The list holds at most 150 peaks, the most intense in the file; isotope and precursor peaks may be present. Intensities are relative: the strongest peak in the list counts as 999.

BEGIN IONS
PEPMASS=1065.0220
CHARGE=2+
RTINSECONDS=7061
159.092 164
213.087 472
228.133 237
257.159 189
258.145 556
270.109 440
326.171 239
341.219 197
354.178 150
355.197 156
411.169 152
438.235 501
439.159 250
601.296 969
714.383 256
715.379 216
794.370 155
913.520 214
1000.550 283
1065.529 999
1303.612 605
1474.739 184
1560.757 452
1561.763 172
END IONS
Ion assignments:
438.235  y3
601.296  y4
714.383  y5
1303.612  y10
1560.757  y13
257.159  y2-H2O
258.145  y2-NH3
213.087  internal PD
228.133  internal IN
270.109  internal GPD
326.171  internal PDL
159.092  immonium W
1561.763  y13 M+1
Match: WGPDLSGINFNDVIYYQK (confidence 0.90)
Molecular formula: C100H141N23O29; Calculated mass: 2128.0266 Da; Share of listed intensity explained: 64%; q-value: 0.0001; Protein match: FeS assembly protein SufB (SMU_1293c, Q8DTP0); Residues: 61-78; Protein's organism: Streptococcus mutans; Precursor neutral mass: 2128.029 Da; Order taken from the database: W1-L5, S6-I8, N9-V13, Y16-K18

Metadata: Material from Streptococcus mutans serotype C was analysed. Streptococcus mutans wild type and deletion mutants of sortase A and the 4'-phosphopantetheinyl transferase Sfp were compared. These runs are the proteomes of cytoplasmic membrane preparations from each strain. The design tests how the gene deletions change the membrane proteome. Experimental condition: material: cytoplasmic membrane; medium: Terleckyj defined medium; genotype: sfp deletion. Digestion enzyme: trypsin. Mass spectrometer: Q Exactive HF.